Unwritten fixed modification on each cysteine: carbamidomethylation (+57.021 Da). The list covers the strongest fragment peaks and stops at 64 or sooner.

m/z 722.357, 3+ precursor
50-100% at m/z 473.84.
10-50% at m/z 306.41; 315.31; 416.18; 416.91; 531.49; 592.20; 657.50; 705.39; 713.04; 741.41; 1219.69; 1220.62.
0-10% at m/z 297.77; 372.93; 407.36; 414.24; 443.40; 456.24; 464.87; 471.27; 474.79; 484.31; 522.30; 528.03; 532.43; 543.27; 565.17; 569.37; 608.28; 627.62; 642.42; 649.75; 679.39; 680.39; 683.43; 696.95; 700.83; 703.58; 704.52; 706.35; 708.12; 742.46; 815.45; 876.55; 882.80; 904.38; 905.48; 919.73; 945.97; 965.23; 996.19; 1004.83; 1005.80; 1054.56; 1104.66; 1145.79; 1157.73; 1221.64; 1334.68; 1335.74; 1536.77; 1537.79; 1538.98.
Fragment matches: y_5-H2O²⁺ 306.41, y_5²⁺ 315.31, y_6²⁺ 372.93, b_3 414.24, y_7²⁺ 416.18, y_8²⁺ 473.84, y_4-NH3 484.31, y_9²⁺ 531.49, b_4 543.27, b_5 642.42, y_12²⁺ 713.04, b_6 741.41, b_6 M+1 742.46, b_7 904.38, b_17²⁺ or y_17-H2O²⁺ 996.19, b_9 1104.66, b_10 1219.69, b_10 M+1 1220.62, b_11 1334.68, b_13 1536.77, b_13 M+1 1537.79
Plausible peptides: {"RQEEVVYVTN(+0.98)DSDQGLRR": 0.99}
Modifications: deamidation on N10; Elemental formula: C89H145N29O34; Share of listed intensity explained: 59%; Cleavages seen: 10 of 17; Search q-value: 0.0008; Protein match: Uncharacterized protein (Tb08.5H5.480, Q57UJ2); Taxon: Trypanosoma brucei; Stretches of unproven order: R1-E3, V8-T9, Q14-R18

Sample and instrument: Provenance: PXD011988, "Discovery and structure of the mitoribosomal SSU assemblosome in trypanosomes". The sample material stems from Trypanosoma brucei brucei TREU927. The proteins underwent trypsin digestion. Tandem mass spectra were obtained on LTQ Orbitrap Elite. Expect fragment mass errors of up to 0.5 m/z.